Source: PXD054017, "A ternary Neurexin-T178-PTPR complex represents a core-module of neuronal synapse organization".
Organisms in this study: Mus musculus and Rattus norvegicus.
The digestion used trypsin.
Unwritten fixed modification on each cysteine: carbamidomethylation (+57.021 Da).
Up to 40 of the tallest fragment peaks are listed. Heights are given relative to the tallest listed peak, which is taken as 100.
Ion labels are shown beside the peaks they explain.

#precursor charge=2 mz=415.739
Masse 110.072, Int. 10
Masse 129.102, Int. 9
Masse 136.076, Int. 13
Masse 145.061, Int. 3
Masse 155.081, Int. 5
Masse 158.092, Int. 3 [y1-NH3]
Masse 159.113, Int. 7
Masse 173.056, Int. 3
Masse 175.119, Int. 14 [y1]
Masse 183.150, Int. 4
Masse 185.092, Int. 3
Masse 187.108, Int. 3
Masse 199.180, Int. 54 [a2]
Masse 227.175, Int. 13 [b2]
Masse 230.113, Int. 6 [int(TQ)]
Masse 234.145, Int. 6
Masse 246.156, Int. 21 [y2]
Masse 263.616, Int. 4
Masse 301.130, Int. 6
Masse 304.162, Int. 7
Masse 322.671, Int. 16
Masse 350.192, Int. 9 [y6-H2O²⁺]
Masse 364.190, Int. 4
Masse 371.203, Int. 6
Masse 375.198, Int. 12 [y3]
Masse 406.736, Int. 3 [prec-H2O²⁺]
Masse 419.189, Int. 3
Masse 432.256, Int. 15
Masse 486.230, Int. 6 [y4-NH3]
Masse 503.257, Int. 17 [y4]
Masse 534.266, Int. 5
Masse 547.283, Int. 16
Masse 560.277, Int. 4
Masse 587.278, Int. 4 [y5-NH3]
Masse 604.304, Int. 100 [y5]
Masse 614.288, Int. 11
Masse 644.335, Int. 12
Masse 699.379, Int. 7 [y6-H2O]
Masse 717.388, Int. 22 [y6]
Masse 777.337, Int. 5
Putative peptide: LLTQEAR
Est. probability: 99%
Modifications: none | Calculated mass: 829.4658 Da | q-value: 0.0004 | Neutral mass: 829.463 Da | Residues whose order the peaks leave open: none